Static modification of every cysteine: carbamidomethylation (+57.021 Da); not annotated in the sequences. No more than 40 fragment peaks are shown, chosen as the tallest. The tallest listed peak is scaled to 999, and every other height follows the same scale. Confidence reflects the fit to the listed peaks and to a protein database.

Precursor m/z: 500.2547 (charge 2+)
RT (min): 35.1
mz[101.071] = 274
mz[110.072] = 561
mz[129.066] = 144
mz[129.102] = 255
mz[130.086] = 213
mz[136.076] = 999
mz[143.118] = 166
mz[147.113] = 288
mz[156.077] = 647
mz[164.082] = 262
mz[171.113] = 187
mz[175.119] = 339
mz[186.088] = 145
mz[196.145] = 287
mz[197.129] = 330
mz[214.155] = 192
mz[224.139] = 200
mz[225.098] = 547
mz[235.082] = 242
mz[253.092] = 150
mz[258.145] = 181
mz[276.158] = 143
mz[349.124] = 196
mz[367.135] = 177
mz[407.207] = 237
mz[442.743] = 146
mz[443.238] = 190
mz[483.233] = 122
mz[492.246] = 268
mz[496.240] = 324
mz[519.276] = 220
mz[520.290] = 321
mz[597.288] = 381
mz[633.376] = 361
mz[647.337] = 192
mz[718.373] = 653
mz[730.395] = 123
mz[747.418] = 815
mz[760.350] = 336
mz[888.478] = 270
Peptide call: N(deam)HNLIMTR
Estimated probability: 99%
Modified residues: deamidation on N1
Error: -1.9 ppm
Intensity explained: 35%
Bond coverage: 6 of 7
Peak identities: 110.07 (immonium H), 175.12 (y1), 225.10 (a2), 235.08 (b2-H2O), 253.09 (b2), 349.12 (b3-H2O), 367.14 (b3), 407.21 (y3), 442.74 (y7^2), 520.29 (y4), 633.38 (y5), 730.40 (y6-NH3), 747.42 (y6)

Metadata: Digested with trypsin. Instrument used: Q Exactive HF. Fragmentation used: HCD.